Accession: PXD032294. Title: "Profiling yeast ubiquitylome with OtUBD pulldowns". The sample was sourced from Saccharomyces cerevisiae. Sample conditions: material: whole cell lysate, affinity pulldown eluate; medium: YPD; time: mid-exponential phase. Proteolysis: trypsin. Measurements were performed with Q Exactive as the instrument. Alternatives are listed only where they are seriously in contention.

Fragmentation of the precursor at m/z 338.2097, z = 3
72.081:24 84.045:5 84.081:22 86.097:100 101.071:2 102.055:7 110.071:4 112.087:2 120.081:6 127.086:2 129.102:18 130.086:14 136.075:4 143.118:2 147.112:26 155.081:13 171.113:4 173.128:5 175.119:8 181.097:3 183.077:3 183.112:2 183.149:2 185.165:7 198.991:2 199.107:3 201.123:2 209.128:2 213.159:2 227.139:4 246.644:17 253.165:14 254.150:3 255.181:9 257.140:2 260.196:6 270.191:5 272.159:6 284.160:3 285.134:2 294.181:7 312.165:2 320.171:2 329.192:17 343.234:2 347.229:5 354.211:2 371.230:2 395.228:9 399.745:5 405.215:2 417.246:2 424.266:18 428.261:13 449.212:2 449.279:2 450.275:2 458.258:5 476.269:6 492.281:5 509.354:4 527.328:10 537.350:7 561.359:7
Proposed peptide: LRPGLESIK (high, 99%)
Modifications: none; Precursor mass error: -0.4 ppm; Matched intensity: 60%; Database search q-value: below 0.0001; Protein: Phosphate system positive regulatory protein PHO81 (PHO81, P17442); Location: 718-726; Organism: Saccharomyces cerevisiae; Neutral mass: 1011.607 Da
Peak annotations: E-18 immonium at 84.045; K-17 immonium at 84.081; L/I immonium at 86.097; E immonium at 102.055; R-17 immonium at 112.087; b2-17^2+ at 127.086; y1-18 at 129.102; y1-17 at 130.086; internal-GL-28 at 143.118; y1 at 147.112; internal-PG at 155.081; internal-GL at 171.113; internal-SI-28 at 173.128; b3-18^2+ at 175.119; internal-SI-18 at 183.112; internal-SI at 201.123; b2-17 at 253.165; y2 at 260.196; b2 at 270.191; y3 at 347.229; b4 at 424.266; y4-18 at 458.258; y4 at 476.269; a5 at 509.354; b5 at 537.350